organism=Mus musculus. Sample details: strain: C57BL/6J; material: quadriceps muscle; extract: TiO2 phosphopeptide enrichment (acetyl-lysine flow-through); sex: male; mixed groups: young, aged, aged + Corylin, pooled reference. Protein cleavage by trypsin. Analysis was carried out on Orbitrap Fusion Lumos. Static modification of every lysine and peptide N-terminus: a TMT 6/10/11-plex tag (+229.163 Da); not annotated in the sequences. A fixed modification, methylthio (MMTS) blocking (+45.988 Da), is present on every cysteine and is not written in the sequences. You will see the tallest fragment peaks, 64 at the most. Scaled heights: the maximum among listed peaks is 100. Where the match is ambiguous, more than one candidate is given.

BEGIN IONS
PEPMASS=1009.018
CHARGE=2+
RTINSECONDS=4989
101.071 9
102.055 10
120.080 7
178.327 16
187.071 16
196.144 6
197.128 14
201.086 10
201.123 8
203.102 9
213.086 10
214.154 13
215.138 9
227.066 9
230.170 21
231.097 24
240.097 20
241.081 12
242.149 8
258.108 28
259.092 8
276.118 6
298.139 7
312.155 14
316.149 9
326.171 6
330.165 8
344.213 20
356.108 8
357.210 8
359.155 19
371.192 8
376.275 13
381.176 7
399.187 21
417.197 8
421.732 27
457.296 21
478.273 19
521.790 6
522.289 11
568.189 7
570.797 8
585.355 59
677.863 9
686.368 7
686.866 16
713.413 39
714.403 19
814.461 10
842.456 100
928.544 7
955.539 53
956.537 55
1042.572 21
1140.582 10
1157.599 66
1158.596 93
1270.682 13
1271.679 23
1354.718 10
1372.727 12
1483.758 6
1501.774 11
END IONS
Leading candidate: NLQQEISDLTEQIAEG (0.99)
Mods: only the fixed ones; Elemental formula: C82[13C]4H142N21[15N]O33; Calculated monoisotopic mass: 2016.0214 Da; Cleavage: one end was not made by the enzyme; Order not fixed by the main ion series: T10-I13, A14-G16
Fragment annotation:
| m/z | ion |
|---|---|
| 276.118 | y3 |
| 344.213 | b1 |
| 457.296 | b2 |
| 585.355 | b3 |
| 713.413 | b4 |
| 842.456 | b5 |
| 955.539 | b6 |
| 1042.572 | b7 |
| 1157.599 | b8 |
| 1270.682 | b9 |
| 187.071 | y2-H2O |
| 258.108 | y3-H2O |
| 371.192 | y4-H2O |
| 1140.582 | b8-NH3 |
| 1483.758 | b11-NH3 |
| 814.461 | a5 |
| 197.128 | LT-H2O internal |
| 201.086 | AE internal |
| 201.123 | IS internal |
| 203.102 | TE-CO internal |
| 213.086 | TE-H2O internal |
| 214.154 | LQ-CO internal |
| 215.138 | LT internal |
| 231.097 | TE internal |
| 242.149 | LQ internal |
| 298.139 | ISD-H2O internal |
| 312.155 | EIS-H2O internal |
| 316.149 | ISD internal |
| 330.165 | EIS internal |
| 359.155 | TEQ internal |
| 417.197 | SDLT internal |
| 101.071 | immonium Q |
| 102.055 | immonium E |
| 230.170 | cleaved tag |
| 956.537 | b6 isotope |
| 1158.596 | b8 isotope |